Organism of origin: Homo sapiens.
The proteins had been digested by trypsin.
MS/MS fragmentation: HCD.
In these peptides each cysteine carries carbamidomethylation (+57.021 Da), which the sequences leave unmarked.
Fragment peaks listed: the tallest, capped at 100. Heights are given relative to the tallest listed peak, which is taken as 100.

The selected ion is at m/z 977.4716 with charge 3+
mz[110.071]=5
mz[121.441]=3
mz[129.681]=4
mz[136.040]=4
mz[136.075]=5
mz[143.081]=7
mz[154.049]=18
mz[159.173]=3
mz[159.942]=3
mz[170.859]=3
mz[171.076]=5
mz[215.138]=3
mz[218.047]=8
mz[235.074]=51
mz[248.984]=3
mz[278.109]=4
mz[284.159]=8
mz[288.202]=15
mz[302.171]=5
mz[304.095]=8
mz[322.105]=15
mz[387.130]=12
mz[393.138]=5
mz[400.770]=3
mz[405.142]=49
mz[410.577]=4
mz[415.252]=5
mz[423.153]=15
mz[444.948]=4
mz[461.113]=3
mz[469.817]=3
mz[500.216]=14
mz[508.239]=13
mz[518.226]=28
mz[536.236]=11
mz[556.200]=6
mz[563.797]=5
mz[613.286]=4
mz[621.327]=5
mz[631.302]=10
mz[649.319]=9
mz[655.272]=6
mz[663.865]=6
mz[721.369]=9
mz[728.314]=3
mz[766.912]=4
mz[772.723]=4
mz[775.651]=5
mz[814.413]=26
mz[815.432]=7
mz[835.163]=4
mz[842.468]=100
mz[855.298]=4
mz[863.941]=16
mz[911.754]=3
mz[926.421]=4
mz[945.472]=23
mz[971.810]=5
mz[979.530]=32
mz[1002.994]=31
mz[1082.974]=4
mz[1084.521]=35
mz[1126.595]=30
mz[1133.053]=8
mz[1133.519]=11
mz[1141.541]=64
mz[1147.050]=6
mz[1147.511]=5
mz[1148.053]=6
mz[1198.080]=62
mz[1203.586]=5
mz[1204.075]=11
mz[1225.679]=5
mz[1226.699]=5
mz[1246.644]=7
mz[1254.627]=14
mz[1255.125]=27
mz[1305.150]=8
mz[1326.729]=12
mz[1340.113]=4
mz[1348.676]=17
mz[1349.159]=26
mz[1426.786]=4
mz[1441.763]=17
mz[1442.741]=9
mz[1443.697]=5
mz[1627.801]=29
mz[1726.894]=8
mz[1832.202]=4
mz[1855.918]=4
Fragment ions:
288.202 y(2) +IR
842.468 y(8)
979.530 y(9) +H
1126.595 y(10) +F
563.797 y(10)(2+)
1225.679 y(11) +V
1326.729 y(12) +T
663.865 y(12)(2+)
1441.763 y(13) +D
721.369 y(13)(2+)
1627.801 y(14) +W
814.413 y(14)(2+)
1726.894 y(15) +V
863.941 y(15)(2+)
945.472 y(16)(2+) +Y
1002.994 y(17)(2+) +D
1084.521 y(18)(2+) +Y
1141.541 y(19)(2+) +N
1198.080 y(20)(2+) +L
1254.627 y(21)(2+) +L
1305.150 y(22)(2+) +T
1348.676 y(23)(2+) +S
235.074 b(2) +SM(+15.99)
322.105 b(3) +S
423.153 b(4) +T
536.236 b(5) +L
649.319 b(6) +L
926.421 b(8) +NY
171.076 b(2)-CH4SO
304.095 b(3)-H2O
405.142 b(4)-H2O
518.226 b(5)-H2O
631.302 b(6)-H2O
508.239 a(5)
621.327 a(6)
971.810 parent-NH3(3+)
215.138 int(TL)
284.159 int(STL-H2O)
302.171 int(STL)
393.138 int(NYD)
415.252 int(STLL)
556.200 int(NYDY)
110.071 imm(H)
136.075 imm(Y)
1255.125 y(21)(2+) iso1
Best candidate: SM(+15.99)STLLNYDYVWDTVFHPSGAIEIR
Estimated probability: 0.99
Other possibilities: n/a
Formula: C133H196N32O41S | Precursor error: -0.9 ppm | Protein's organism: Homo sapiens | Measured neutral mass: 2929.393 Da | Residues the ladder does not order: S1-M2, P18-E23, I24-R25